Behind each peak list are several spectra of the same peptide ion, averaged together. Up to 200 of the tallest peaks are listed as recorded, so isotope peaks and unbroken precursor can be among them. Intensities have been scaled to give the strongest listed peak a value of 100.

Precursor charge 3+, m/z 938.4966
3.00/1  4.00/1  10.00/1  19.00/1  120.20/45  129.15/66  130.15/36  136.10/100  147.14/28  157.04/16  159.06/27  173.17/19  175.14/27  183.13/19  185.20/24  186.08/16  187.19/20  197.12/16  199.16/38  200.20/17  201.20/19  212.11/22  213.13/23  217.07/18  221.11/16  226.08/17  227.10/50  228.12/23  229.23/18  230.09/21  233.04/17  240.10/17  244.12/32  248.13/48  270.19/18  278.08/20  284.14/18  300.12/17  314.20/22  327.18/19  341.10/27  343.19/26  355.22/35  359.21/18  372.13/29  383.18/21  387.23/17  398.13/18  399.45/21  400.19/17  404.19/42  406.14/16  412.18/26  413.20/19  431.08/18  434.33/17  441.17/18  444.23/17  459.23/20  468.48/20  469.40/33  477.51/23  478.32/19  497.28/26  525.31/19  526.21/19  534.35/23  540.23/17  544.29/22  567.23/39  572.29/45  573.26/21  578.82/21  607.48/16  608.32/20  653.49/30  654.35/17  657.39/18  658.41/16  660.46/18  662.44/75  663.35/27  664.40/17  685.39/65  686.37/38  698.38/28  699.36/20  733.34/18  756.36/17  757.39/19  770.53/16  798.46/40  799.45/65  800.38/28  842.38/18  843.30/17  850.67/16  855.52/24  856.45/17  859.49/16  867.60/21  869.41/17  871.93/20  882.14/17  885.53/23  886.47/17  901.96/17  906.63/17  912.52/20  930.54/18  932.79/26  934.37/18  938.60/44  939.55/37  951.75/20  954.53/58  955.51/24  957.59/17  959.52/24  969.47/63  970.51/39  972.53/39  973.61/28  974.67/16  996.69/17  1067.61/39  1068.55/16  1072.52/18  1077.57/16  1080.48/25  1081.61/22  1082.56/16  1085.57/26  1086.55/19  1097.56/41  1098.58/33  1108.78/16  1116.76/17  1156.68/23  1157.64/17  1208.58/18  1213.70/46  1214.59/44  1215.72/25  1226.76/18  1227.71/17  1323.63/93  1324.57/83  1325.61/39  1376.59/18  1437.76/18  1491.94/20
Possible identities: {"KGSSVIIISSIAGYNPEQGLTMYGVTK": "99%"}
Formula: C125H205N31O40S
Calculated mass: 2812.4681 Da
Bond coverage: 20 of 26
Order taken from the database: K1-V5, P16-E17, G24-V25
Identified fragments: y1-H2O+ 129.15; Imm-Y 136.10; y1+ 147.14; y2-H2O+ or b5++ 230.09; y2+ 248.13; b7++ or b4-NH3+ 343.19; y4-NH3+ 387.23; y7++ or b8++ 400.19; y4+ 404.19; b5-H2O+ 441.17; b5+ 459.23; a6+ 544.29; y5+ 567.23; b6+ 572.29; b6+ iso1 573.26; b12++ 578.82; b13++ 607.48; a7+ 657.39; y12++ 662.44; b7+ 685.39; b7+ iso1 686.37; y6+ 698.38; b8+ 798.46; y7+ 799.45; y7+ iso1 800.38; b9+ 885.53; b9+ iso1 886.47; y8+ 912.52; p-H2O+++ 932.79; b19++ 951.75; b10-H2O+ 954.53; y9+ 969.47; y9+ iso1 970.51; b10+ 972.53; b10+ iso1 973.61; b11-H2O+ 1067.61; y10-NH3+ 1080.48; b11+ 1085.57; b11+ iso1 1086.55; y10+ 1097.56; y10+ iso1 1098.58; b12+ 1156.68; b12+ iso1 1157.64; y11-H2O+ 1208.58; b13+ 1213.70; b13+ iso1 1214.59; y12+ 1323.63; y12+ iso1 1324.57; y13+ 1437.76

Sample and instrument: Sample source (organism): Zea mays. Spectra were acquired by HCD fragmentation. Expect fragment mass errors of up to 0.5 m/z.